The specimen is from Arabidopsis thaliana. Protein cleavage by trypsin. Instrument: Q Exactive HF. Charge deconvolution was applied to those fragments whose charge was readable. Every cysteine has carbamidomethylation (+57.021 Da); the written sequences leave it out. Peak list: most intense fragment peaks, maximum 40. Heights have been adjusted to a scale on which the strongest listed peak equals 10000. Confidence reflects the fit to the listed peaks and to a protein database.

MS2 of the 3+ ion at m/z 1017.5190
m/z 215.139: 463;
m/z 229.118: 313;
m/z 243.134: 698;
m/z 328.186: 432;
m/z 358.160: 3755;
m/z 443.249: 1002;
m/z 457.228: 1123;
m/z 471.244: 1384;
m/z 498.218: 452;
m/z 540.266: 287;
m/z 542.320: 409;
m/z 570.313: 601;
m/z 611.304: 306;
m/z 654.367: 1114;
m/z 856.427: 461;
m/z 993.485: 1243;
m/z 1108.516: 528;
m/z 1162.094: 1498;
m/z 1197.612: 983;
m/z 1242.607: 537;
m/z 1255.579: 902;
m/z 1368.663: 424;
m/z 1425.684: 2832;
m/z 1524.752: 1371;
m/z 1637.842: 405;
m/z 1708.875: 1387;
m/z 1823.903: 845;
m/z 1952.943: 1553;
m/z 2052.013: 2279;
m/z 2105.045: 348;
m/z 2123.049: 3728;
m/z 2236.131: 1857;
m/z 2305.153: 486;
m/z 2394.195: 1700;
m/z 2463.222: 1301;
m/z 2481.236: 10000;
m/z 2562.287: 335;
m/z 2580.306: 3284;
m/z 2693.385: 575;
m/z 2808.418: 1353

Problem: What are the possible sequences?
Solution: IEDLVSASLAVEDALVGLFDHSDHTLQR
Estimated confidence: 99%
Lower-ranked matches: none in contention

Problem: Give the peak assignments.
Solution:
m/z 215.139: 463 a2;
m/z 229.118: 313 int DL;
m/z 243.134: 698 b2;
m/z 328.186: 432 int DLV;
m/z 358.160: 3755 b3;
m/z 443.249: 1002 a4;
m/z 457.228: 1123 int EDLV;
m/z 471.244: 1384 b4;
m/z 498.218: 452 none;
m/z 540.266: 287 none;
m/z 542.320: 409 a5;
m/z 570.313: 601 b5;
m/z 611.304: 306 none;
m/z 654.367: 1114 y5;
m/z 856.427: 461 y7;
m/z 993.485: 1243 y8;
m/z 1108.516: 528 y9;
m/z 1162.094: 1498 y21++;
m/z 1197.612: 983 y22++;
m/z 1242.607: 537 none;
m/z 1255.579: 902 y10;
m/z 1368.663: 424 y11;
m/z 1425.684: 2832 y12;
m/z 1524.752: 1371 y13;
m/z 1637.842: 405 y14;
m/z 1708.875: 1387 y15;
m/z 1823.903: 845 y16;
m/z 1952.943: 1553 y17;
m/z 2052.013: 2279 y18;
m/z 2105.045: 348 y19-H2O;
m/z 2123.049: 3728 y19;
m/z 2236.131: 1857 y20;
m/z 2305.153: 486 y21-H2O;
m/z 2394.195: 1700 y22;
m/z 2463.222: 1301 y23-H2O;
m/z 2481.236: 10000 y23;
m/z 2562.287: 335 y24-H2O;
m/z 2580.306: 3284 y24;
m/z 2693.385: 575 y25;
m/z 2808.418: 1353 y26